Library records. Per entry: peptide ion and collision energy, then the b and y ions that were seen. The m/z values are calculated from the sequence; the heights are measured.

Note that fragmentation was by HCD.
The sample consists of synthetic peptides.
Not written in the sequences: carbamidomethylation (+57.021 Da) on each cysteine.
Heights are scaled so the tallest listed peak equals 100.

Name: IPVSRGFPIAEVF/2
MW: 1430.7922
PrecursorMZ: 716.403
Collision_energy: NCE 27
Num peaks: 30
166.0863 14 y1
211.1441 8 b2
265.1547 32 y2
310.2125 2 b3
379.2214 2 b7^2+
394.1973 3 y3
397.2445 1 b4
427.7478 11 b8^2+
465.2344 3 y4
484.2898 10 b9^2+
519.8083 20 b10^2+
553.3456 2 b5
578.3184 4 y5
584.3297 100 b11^2+
610.3671 1 b6
633.8639 17 b12^2+
659.8613 4 y12^2+
675.3712 9 y6
757.4355 23 b7
822.4396 1 y7
854.4883 5 b8
879.4611 1 y8
967.5724 14 b9
1035.5621 1 y9
1038.6095 15 b10
1122.5942 3 y10
1167.6521 46 b11
1221.6626 3 y11
1266.7205 3 b12
1318.7155 2 y12

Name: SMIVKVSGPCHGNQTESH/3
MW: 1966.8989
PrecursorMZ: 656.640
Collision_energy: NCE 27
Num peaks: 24
156.0768 50 y1
219.0798 60 b2
243.1088 50 y2
332.1638 74 b3
431.2323 21 b4
455.1941 17 y8^2+
473.1991 6 y4
583.7358 16 y10^2+
598.7994 9 b11^2+
612.2465 31 y11^2+
627.3101 6 b12^2+
655.7626 59 y12^2+
658.3956 22 b6
705.2968 81 y13^2+
715.3005 6 y6
745.4277 7 b7
769.3442 100 y14^2+
772.3220 35 y7
798.8847 6 b15^2+
818.8785 89 y15^2+
863.4060 27 b16^2+
875.4205 73 y16^2+
906.9220 31 b17^2+
909.3809 15 y8

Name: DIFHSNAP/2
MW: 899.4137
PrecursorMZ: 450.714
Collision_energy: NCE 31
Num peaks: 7
116.0706 100 y1
187.1077 10 y2
229.1183 5 b2
513.2456 10 b4
600.2776 9 b5
714.3206 20 b6
785.3577 14 b7

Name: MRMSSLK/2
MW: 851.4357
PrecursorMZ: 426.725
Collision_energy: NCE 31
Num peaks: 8
147.1128 94 y1
260.1969 8 y2
288.1489 6 b2
297.1303 3 b5^2+
347.2289 4 y3
506.2214 10 b4
593.2534 100 b5
706.3375 73 b6

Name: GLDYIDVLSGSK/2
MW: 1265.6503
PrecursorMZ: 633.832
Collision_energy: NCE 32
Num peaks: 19
147.1128 5 y1
171.1128 62 b2
234.1448 7 y2
286.1397 97 b3
291.1663 21 y3
378.1983 54 y4
409.7346 1 y8^2+
449.2031 18 b4
491.2824 36 y5
548.7797 1 y10^2+
562.2871 3 b5
590.3508 27 y6
677.3141 1 b6
705.3777 100 y7
776.3825 1 b7
818.4618 71 y8
889.4666 1 b8
981.5251 33 y9
1096.5521 53 y10

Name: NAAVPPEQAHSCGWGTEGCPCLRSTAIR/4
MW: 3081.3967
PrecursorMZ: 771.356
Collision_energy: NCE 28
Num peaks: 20
175.1190 7 y1
186.0873 30 b2
257.1244 41 b3
356.1928 10 b4
537.2979 2 y9^2+
645.8239 6 y11^2+
710.3452 2 y12^2+
735.6631 2 y19^3+
760.8690 2 y13^2+
789.3798 7 y14^2+
845.0425 2 y22^3+
877.3934 17 y23^3+
909.7443 100 y24^3+
942.7672 3 y25^3+
990.9455 2 y17^2+
1034.4615 8 y18^2+
1102.9910 5 y19^2+
1138.5095 4 y20^2+
1202.5388 3 y21^2+
1315.5864 6 y23^2+

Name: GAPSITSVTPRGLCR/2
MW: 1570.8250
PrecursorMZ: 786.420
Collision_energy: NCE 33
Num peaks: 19
129.0659 2 b2
175.1190 40 y1
226.1186 3 b3
313.1506 12 b4
335.1496 4 y2
426.2347 10 b5
479.7662 4 y8^2+
505.2551 17 y4
523.2822 6 y9^2+
527.2824 10 b6
573.8060 14 y10^2+
630.3481 11 y11^2+
713.3828 5 b8
722.3904 100 y13^2+
757.9090 11 y14^2+
758.4090 13 y6
1045.5571 4 y9
1146.6049 18 y10
1397.7206 10 b14

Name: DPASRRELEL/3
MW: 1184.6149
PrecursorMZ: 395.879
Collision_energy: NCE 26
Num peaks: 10
132.1019 21 y1
213.0870 4 b2
406.7041 3 b7^2+
408.2403 2 y6^2+
451.7563 13 y7^2+
463.2462 4 b8^2+
487.2749 100 y8^2+
527.7675 35 b9^2+
535.8013 40 y9^2+
659.3723 1 y5